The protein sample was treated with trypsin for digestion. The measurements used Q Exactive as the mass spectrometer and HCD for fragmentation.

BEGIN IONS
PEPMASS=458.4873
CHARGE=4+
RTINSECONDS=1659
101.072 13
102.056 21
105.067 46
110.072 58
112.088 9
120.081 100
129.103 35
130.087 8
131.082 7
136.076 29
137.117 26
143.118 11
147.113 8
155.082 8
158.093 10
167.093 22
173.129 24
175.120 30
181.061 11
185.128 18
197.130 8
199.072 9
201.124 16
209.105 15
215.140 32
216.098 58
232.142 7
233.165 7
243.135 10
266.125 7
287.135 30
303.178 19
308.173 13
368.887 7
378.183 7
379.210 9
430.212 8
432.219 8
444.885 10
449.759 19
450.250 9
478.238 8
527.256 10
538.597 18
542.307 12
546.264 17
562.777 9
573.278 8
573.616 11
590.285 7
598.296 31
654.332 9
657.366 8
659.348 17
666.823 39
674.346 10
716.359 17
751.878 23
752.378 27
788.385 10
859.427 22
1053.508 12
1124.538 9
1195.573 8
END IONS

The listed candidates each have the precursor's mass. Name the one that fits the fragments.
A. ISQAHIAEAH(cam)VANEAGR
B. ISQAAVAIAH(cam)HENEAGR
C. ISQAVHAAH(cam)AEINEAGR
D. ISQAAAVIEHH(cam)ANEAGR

C: ISQAVHAAH(cam)AEINEAGR. Matched fragment ions of the b and y series: 10 for A, 10 for B, 21 for C and 10 for D.

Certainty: 0.90
Labelled peaks:
101.072  immonium Q
102.056  immonium E
110.072  immonium H
112.088  immonium R-NH3
158.093  y1-NH3
173.129  a2
175.120  y1
201.124  b2
232.142  y2
287.135  internal SQA
303.178  y3
308.173  internal AVH
379.210  internal AVHA
430.212  y8++
432.219  y4
444.885  y12+++
478.238  b9-NH3++
527.256  y9++
546.264  y5
562.777  y10++
573.278  y16+++
573.616  y16+++ iso1
598.296  y11++
659.348  y6
666.823  y12++
716.359  y13++
751.878  y14++
752.378  y14++ iso1
788.385  y7
859.427  y8
1053.508  y9
1124.538  y10
1195.573  y11